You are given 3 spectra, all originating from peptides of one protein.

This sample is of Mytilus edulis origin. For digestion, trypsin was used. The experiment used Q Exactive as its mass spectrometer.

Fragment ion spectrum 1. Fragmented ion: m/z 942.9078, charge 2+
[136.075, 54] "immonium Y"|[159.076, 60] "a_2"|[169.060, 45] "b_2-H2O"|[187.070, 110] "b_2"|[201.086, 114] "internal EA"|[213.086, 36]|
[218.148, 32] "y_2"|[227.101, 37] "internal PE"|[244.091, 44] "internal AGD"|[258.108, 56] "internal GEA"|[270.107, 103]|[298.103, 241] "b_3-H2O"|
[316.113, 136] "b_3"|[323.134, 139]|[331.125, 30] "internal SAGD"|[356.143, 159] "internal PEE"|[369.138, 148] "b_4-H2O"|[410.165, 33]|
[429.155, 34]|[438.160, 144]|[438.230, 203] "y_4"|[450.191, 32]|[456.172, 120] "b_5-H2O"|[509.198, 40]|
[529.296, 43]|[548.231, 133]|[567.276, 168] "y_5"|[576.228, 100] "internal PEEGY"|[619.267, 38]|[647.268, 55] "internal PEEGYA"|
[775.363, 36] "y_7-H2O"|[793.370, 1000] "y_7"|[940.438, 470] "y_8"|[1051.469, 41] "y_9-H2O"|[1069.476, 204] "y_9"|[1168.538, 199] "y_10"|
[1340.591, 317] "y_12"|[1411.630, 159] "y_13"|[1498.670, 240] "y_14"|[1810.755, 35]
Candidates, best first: {"EGEASAGDVEFPEEGYAK": "99%"}

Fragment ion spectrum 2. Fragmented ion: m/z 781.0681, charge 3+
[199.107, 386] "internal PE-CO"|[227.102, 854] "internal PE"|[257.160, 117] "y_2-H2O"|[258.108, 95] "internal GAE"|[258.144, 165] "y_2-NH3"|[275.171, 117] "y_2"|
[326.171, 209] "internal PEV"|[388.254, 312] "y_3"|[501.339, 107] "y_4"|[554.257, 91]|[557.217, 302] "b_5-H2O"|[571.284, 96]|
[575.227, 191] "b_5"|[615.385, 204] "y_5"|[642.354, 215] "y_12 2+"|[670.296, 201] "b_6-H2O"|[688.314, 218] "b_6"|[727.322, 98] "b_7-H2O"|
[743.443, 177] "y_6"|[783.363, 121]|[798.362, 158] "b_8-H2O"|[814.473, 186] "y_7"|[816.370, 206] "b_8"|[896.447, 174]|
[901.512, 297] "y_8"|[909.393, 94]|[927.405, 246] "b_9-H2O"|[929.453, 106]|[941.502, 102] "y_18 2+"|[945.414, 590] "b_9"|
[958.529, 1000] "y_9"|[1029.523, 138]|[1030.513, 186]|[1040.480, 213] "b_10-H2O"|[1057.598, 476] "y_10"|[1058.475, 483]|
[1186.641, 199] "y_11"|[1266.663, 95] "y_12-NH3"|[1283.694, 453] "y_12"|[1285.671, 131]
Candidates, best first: {"ESDKDIGAELPEVGSAQNILQK": "99%"}

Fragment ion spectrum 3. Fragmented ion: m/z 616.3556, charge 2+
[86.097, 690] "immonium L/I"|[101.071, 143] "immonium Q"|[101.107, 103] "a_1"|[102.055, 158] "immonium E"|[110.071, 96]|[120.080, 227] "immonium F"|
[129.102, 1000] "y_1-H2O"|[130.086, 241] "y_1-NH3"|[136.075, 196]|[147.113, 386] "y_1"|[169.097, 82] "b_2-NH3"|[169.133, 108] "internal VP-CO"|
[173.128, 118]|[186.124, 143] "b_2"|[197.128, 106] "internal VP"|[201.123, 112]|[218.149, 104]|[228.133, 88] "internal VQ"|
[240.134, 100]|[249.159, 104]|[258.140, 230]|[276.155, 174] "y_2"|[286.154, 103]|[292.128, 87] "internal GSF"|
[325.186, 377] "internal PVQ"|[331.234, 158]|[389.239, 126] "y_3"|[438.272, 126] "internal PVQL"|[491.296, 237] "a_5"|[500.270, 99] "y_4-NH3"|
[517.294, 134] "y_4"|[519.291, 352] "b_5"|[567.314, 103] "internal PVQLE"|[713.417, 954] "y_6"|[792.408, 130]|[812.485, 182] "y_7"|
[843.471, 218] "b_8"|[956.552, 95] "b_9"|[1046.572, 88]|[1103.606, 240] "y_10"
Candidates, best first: {"KGSFVPVQLEK": "99%"}

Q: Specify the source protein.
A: LIM zinc-binding domain-containing protein (MEDL_68102, A0A8S3VFX6).

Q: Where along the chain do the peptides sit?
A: ESDKDIGAELPEVGSAQNILQK (90-111), EGEASAGDVEFPEEGYAK (494-511), KGSFVPVQLEK (655-665).

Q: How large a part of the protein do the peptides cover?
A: 51 of its 750 residues (7%).